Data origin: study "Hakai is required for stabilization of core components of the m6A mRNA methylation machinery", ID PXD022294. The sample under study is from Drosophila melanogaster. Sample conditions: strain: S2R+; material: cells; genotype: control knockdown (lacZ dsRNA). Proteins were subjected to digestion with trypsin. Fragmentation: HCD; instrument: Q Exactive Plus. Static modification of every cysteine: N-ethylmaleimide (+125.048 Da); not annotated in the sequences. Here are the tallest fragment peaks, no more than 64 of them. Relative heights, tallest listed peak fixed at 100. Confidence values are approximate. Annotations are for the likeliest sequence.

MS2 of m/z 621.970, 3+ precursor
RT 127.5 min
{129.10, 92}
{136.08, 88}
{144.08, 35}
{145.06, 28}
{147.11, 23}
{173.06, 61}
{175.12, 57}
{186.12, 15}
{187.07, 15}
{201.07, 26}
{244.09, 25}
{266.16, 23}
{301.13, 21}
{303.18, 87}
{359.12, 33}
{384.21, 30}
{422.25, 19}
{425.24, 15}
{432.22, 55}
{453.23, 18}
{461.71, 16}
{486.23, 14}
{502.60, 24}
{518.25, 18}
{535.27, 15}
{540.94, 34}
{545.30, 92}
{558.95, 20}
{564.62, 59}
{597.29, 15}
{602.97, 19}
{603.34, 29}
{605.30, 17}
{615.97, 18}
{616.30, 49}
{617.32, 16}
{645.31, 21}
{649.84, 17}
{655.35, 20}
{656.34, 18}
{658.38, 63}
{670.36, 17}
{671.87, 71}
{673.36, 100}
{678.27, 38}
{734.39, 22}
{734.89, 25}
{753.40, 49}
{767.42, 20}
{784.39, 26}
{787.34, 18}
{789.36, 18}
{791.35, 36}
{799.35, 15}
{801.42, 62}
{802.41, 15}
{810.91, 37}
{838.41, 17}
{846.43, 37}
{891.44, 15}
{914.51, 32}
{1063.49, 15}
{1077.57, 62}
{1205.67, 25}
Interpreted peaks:
136.08,imm(Y)
145.06,a(2)
173.06,b(2)
175.12,y(1)
187.07,int DA
244.09,b(3)
266.16,int HK
301.13,int YH
303.18,y(2)
359.12,b(4)
432.22,y(3)
540.94,y(12)^3+
545.30,y(4)
564.62,y(13)^3+
602.97,y(14)^3+
603.34,y(9)^2+
615.97,precursor-H2O^3+
616.30,precursor-NH3^3+
655.35,y(5)-H2O
656.34,y(5)-NH3
671.87,y(10)^2+
673.36,y(5)
753.40,y(11)^2+
784.39,y(6)-NH3
787.34,b(7)
801.42,y(6)
810.91,y(12)^2+
846.43,y(13)^2+
914.51,y(7)
1063.49,b(9)
1077.57,y(8)
1205.67,y(9)
Proposed sequence: GDADYHKYLQQLEQR
Certainty: very strong
Modified residues: none
Formula: C81H122N24O27
Monoisotopic mass: 1862.8911 Da
Cleavages seen: 14 of 14
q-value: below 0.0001
Protein match: Conserved oligomeric Golgi complex subunit 3 (Cog3, Q961G1)
Species: Drosophila melanogaster
Precursor neutral mass: 1862.888 Da